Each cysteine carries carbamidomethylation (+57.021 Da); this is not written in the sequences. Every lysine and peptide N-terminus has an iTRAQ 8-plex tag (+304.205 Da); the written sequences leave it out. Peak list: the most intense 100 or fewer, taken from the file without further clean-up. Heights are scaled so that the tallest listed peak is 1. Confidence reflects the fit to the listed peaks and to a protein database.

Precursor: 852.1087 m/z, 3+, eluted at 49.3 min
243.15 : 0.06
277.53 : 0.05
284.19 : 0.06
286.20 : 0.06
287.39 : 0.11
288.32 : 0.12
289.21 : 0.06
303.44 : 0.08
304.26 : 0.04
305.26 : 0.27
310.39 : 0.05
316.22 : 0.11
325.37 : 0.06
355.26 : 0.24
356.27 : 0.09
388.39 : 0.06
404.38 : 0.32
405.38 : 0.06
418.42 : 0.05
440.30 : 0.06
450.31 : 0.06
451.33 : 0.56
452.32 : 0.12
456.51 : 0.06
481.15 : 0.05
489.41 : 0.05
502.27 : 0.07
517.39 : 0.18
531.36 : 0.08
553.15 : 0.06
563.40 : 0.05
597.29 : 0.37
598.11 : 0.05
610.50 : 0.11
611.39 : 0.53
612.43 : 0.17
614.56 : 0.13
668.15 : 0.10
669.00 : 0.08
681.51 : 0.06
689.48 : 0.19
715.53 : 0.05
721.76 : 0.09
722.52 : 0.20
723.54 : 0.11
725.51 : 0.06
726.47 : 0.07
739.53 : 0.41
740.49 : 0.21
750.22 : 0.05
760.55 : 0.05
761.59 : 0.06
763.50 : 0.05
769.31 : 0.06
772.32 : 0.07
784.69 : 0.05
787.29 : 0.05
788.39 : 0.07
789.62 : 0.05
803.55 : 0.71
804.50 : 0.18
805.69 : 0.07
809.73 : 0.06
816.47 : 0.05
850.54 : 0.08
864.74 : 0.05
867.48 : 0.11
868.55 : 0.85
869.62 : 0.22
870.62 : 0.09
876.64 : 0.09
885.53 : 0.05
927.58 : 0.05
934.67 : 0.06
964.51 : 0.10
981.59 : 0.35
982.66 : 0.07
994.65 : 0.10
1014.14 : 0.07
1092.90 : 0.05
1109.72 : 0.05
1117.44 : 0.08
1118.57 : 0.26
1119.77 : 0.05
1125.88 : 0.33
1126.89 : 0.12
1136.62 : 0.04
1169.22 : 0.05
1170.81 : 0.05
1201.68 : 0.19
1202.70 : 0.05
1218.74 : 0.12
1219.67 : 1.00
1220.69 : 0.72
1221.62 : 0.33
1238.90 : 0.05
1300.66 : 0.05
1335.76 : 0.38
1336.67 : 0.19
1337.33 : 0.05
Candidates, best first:
- VIGDNPW[Dioxidation]TPEQLEQCK (prob. 90%)
Elemental formula: C97[13C]14H176N28[15N]2O36S
Error: +1.9 ppm
Precursor neutral mass: 2553.304 Da
What each peak is: 404.38 b(1), 405.38 b(1) isotope, 451.33 y(1), 452.32 y(1) isotope, 489.41 a(2), 517.39 b(2), 610.50 b(8)²⁺, 611.39 y(2), 612.43 y(2) isotope, 689.48 b(4), 722.52 y(3)-NH3, 739.53 y(3), 740.49 y(3) isotope, 803.55 b(5), 804.50 b(5) isotope, 867.48 y(11)-H2O²⁺, 868.55 y(4), 869.62 y(4) isotope, 876.64 y(11)²⁺, 981.59 y(5), 982.66 y(5) isotope, 1109.72 y(6), 1118.57 b(7), 1201.68 b(8)-H2O, 1219.67 b(8), 1220.69 b(8) isotope, 1335.76 y(8), 1336.67 y(8) isotope

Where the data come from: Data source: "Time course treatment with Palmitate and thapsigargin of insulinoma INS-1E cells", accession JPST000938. The sample derives from Rattus rattus. The sample: material: INS-1E insulinoma cells; strain: INS-1E. The digest was prepared with trypsin. Instrument: LTQ Orbitrap Velos; fragmentation: CID. The fragment scans are low resolution (about ±0.5 m/z).